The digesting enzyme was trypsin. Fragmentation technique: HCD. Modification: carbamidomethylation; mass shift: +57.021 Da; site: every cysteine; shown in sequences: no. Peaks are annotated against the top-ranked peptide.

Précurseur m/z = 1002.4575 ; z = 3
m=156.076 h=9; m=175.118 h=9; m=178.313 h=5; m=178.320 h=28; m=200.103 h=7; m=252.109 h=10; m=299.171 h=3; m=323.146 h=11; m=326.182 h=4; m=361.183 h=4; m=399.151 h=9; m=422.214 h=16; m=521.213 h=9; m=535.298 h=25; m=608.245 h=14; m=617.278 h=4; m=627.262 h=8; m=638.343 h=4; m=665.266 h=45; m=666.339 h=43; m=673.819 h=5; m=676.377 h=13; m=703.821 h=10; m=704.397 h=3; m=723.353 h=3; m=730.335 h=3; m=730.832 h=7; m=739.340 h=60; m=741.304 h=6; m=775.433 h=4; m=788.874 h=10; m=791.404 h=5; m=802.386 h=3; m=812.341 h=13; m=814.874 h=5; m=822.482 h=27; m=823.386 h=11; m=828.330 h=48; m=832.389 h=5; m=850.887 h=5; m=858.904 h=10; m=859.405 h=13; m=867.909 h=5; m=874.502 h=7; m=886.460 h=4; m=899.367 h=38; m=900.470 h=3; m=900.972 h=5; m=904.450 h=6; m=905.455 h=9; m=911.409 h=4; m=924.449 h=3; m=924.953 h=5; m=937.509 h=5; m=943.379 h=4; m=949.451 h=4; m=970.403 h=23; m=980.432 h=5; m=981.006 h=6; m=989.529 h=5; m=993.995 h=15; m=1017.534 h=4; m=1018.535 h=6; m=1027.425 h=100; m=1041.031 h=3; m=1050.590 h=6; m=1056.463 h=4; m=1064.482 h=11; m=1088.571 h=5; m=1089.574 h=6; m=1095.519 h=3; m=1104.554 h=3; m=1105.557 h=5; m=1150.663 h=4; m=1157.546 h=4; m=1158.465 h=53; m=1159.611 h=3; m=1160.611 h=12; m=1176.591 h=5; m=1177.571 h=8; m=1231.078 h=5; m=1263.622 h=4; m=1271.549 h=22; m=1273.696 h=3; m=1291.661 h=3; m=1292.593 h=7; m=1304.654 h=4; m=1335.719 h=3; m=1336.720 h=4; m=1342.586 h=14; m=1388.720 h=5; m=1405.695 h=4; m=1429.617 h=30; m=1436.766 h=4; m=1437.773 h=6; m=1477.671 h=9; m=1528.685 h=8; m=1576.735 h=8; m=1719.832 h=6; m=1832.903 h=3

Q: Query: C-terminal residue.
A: Arginine (R)

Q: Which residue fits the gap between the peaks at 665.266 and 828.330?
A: The gap comes to 163.064. The residue that fits is tyrosine (Y), residue mass 163.063.

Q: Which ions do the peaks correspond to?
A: 175.118 y1 +R, 361.183 y3 +GE, 521.213 y4 +C, 608.245 y5 +S, 665.266 y6 +G, 828.330 y7 +Y, 899.367 y8 +A, 970.403 y9 +A, 1027.425 y10 +G, 1158.465 y11 +M, 1271.549 y12 +L, 1342.586 y13 +A, 1429.617 y14 +S, 1528.685 y15 +V, 252.109 b2 +NH, 323.146 b3 +A, 422.214 b4 +V, 535.298 b5 +L, 666.339 b6 +M, 949.451 b9 +PDA, 1064.482 b10 +D, 1177.571 b11 +L, 1292.593 b12 +D, 703.821 b13(2+) +N, 1477.671 b14 +A, 739.340 b14(2+), 1576.735 b15 +V, 788.874 b15(2+), 832.389 b16(2+) +S, 867.909 b17(2+) +A, 924.449 b18(2+) +L, 730.335 b14-H2O(2+), 730.832 b14-NH3(2+), 823.386 b16-H2O(2+), 858.904 b17-H2O(2+), 638.343 a6, 200.103 int GAA, 399.151 int PDAD, 627.262 int PDADLD, 859.405 b17-H2O(2+) iso1, 924.953 b18(2+) iso1

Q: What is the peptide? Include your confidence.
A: NHAVLMPDADLDNAVSALMGAAYGSCGER
Posterior probability: 0.99

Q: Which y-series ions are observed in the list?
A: y1, y3, y4, y5, y6, y7, y8, y9, y10, y11, y12, y13, y14 and y15.

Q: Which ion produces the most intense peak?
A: m/z: 1027.425 | Ion: y10 | Description: the last 10 residues (GAAYGSCGER), charge 1+

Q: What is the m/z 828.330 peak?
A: Identity of m/z 828.330: y7 - the last 7 residues (YGSCGER), charge 1+.